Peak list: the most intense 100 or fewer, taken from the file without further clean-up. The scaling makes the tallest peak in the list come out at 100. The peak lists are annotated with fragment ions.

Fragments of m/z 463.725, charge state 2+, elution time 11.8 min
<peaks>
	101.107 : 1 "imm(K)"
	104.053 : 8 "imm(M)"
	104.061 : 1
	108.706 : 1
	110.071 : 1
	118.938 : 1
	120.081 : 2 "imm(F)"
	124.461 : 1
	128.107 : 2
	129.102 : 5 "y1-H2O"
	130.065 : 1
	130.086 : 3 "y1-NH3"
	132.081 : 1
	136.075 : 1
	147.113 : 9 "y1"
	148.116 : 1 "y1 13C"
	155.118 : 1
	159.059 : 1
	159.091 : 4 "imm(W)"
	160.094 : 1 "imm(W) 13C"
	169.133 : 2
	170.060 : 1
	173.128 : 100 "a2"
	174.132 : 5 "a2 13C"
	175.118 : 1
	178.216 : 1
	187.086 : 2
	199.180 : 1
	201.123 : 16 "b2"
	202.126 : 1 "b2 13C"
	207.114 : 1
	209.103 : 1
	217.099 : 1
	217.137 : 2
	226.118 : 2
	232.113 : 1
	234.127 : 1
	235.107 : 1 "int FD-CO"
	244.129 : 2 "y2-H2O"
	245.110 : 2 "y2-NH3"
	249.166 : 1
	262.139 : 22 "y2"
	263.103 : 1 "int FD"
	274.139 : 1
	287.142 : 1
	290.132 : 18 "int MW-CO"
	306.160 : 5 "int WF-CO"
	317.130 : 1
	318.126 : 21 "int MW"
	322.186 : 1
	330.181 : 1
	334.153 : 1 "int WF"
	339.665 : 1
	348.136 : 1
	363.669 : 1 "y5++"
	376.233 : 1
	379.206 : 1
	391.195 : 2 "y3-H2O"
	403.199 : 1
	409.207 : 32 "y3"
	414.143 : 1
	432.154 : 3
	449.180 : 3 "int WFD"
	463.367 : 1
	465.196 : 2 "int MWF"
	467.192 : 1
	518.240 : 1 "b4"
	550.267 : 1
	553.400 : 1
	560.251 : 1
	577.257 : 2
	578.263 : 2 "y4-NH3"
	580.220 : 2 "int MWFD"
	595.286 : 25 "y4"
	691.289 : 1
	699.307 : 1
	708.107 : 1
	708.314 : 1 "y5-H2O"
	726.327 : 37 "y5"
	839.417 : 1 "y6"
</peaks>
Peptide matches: {"SLMWFDK": "near certain"}
Chemical formula: C44H63N9O11S | Theoretical neutral mass: 925.4368 Da | Intensity explained: 90% | Bond coverage: 6 of 6 | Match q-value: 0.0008

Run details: Experimental condition: material: cells. Digestion was done with trypsin. Instrument = Orbitrap Fusion Lumos.